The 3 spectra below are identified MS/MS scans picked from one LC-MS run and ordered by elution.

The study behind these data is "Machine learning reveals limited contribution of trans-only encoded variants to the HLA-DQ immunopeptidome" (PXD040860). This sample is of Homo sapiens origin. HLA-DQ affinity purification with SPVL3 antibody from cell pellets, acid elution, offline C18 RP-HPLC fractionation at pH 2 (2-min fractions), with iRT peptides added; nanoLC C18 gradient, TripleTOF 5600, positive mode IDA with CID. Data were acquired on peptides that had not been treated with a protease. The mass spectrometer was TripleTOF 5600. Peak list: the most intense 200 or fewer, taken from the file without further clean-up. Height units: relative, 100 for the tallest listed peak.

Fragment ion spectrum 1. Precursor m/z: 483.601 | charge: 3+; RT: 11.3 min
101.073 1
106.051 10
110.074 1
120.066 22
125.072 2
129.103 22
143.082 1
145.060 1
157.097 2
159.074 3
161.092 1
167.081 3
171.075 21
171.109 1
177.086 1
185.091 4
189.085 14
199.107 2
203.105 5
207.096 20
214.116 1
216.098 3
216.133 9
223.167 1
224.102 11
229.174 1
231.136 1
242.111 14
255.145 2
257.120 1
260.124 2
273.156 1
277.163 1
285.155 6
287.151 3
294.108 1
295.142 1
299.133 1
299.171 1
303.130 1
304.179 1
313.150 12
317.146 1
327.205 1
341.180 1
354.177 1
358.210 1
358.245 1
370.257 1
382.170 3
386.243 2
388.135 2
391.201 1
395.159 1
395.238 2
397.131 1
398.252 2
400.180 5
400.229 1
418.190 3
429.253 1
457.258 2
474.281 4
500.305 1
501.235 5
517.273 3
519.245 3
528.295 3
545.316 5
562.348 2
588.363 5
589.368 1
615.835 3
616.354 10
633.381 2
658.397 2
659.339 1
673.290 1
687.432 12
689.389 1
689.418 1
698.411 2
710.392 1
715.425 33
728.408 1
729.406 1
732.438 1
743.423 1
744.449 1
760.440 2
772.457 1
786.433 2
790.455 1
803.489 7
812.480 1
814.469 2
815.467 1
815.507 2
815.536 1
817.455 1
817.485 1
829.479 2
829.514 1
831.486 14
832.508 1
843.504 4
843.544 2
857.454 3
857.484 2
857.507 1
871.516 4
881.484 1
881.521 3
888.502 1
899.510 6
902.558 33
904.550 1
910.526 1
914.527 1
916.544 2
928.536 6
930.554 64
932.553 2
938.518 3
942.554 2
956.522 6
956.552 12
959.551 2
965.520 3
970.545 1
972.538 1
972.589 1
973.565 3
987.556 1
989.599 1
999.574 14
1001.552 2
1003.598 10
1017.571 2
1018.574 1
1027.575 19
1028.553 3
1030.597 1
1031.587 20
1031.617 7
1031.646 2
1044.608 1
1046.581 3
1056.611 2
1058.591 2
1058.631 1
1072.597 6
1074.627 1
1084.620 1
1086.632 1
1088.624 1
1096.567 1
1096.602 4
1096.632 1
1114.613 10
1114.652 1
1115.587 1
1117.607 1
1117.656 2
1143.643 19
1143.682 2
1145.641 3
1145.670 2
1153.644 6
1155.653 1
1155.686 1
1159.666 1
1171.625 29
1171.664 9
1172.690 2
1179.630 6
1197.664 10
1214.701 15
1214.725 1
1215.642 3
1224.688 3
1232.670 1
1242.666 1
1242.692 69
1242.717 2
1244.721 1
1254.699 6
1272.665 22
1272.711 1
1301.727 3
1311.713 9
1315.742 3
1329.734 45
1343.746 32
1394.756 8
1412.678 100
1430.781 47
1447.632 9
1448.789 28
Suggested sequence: SKGLFRAAVPSGAST (secure)
From protein: Alpha-enolase (ENO1, P06733)
Explained peaks: 120.066 y(1), 207.096 y(2), 519.245 y(6), 216.133 b(2), 273.156 b(3), 386.243 b(4), 689.418 b(6), 760.440 b(7), 831.486 b(8), 930.554 b(9), 1114.652 b(11), 1171.664 b(12), 1242.692 b(13), 1329.734 b(14), 189.085 y(2)-H2O, 260.124 y(3)-H2O, 317.146 y(4)-H2O, 501.235 y(6)-H2O, 1215.642 y(13)-H2O, 1343.746 y(14)-H2O, 199.107 b(2)-NH3, 255.145 b(3)-H2O, 743.423 b(7)-NH3, 814.469 b(8)-NH3, 1096.632 b(11)-H2O, 1153.644 b(12)-H2O, 1224.688 b(13)-H2O, 1311.713 b(14)-H2O, 358.245 a(4), 803.489 a(8), 902.558 a(9), 1214.701 a(13), 1301.727 a(14), 1448.789 precursor, 216.098 SGA internal, 303.130 SGAS internal, 313.150 PSGA internal, 341.180 VPSG internal, 398.252 RAAV internal, 474.281 GLFR internal, 815.467 b(8)-NH3 M+1

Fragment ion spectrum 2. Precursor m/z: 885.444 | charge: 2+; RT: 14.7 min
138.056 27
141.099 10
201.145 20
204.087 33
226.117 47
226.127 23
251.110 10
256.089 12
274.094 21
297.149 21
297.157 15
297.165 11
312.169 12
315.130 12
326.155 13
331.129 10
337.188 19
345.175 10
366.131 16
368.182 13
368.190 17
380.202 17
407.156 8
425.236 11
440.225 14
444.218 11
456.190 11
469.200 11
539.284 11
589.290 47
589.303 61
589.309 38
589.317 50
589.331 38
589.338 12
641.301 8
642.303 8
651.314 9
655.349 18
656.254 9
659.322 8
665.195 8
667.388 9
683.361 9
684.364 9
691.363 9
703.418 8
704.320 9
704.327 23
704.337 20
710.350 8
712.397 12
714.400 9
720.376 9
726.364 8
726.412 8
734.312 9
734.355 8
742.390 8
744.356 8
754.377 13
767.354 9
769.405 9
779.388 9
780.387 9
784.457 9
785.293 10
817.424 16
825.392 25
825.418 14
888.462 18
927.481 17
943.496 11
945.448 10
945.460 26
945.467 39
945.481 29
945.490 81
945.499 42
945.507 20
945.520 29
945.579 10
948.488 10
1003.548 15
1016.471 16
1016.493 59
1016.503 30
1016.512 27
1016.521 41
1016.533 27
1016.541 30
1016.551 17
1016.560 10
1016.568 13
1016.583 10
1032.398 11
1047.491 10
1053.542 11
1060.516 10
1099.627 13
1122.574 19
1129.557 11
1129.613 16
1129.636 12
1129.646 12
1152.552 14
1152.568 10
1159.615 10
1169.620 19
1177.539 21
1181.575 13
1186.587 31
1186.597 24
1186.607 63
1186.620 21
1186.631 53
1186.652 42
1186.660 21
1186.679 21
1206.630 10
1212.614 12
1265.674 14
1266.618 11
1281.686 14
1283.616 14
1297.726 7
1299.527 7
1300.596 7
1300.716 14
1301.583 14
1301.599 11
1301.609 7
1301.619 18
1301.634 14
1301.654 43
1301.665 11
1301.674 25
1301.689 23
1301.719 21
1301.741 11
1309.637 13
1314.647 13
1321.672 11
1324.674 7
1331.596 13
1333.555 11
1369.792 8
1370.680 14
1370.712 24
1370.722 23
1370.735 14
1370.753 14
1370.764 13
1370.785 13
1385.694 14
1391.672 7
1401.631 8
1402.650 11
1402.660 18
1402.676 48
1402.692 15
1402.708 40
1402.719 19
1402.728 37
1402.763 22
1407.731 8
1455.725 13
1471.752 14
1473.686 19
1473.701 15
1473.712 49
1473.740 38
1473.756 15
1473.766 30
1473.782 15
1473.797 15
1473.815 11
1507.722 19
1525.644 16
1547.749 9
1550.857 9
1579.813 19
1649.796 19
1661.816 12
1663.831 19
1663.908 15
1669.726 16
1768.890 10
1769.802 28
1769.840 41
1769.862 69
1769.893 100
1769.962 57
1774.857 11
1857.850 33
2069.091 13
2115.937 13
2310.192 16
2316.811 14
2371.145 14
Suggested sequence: APQATDGLAGALDARQQS (probable)
From protein: Target of Myb1 membrane trafficking protein (TOM1, O60784)
Explained peaks: 589.303 y(5), 704.337 y(6), 817.424 y(7), 888.462 y(8), 945.481 y(9), 1016.512 y(10), 1129.613 y(11), 1186.620 y(12), 1301.654 y(13), 1402.692 y(14), 1473.740 y(15), 297.157 b(3), 368.190 b(4), 641.301 b(7), 754.377 b(8), 825.418 b(9), 1181.575 b(13), 927.481 y(9)-H2O, 1169.620 y(12)-NH3, 1385.694 y(14)-NH3, 1455.725 y(15)-H2O, 1769.893 precursor

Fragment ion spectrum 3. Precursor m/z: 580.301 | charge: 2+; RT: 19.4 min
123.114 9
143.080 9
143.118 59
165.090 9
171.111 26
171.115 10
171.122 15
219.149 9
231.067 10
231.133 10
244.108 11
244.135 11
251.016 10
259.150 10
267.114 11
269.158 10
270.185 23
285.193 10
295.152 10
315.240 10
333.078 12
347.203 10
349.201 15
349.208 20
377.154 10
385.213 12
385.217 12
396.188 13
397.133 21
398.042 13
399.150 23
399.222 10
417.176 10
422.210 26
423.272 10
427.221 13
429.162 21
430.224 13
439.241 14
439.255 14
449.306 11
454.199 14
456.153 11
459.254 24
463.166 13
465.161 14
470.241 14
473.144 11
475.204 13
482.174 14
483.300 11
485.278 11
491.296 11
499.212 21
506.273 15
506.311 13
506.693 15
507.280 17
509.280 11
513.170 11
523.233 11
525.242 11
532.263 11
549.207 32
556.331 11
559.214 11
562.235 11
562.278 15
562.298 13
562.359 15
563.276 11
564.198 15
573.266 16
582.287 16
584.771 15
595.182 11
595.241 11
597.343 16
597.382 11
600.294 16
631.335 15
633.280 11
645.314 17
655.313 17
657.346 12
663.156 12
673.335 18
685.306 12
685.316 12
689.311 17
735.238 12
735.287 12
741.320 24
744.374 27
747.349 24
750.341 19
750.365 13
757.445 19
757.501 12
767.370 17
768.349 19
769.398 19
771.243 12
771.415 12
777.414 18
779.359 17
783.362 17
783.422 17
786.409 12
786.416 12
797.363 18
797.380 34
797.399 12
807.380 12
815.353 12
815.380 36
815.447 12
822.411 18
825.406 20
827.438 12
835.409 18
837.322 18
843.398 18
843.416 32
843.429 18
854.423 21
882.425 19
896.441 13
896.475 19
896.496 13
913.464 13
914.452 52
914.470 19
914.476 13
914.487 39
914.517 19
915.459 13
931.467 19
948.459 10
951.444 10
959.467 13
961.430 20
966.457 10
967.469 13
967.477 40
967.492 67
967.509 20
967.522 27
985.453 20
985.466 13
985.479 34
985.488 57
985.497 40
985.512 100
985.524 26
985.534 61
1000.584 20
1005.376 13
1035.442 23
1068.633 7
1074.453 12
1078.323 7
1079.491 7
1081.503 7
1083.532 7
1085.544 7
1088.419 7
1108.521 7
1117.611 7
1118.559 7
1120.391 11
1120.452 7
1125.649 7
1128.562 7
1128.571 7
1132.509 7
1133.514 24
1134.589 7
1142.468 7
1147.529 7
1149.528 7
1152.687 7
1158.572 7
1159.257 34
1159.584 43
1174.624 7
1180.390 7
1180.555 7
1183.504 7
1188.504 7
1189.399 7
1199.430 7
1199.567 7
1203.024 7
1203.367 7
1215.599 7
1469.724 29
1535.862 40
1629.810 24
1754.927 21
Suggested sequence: GIVDGSGSIGAAVG (probable)
From protein: Sugar phosphate exchanger 3 (SLC37A3, Q8NCC5)
Explained peaks: 631.335 y(8), 171.111 b(2), 270.185 b(3), 385.213 b(4), 786.409 b(9), 843.416 b(10), 914.452 b(11), 985.497 b(12), 655.313 b(8)-H2O, 825.406 b(10)-H2O, 896.441 b(11)-H2O, 967.477 b(12)-H2O, 143.118 a(2), 1159.584 precursor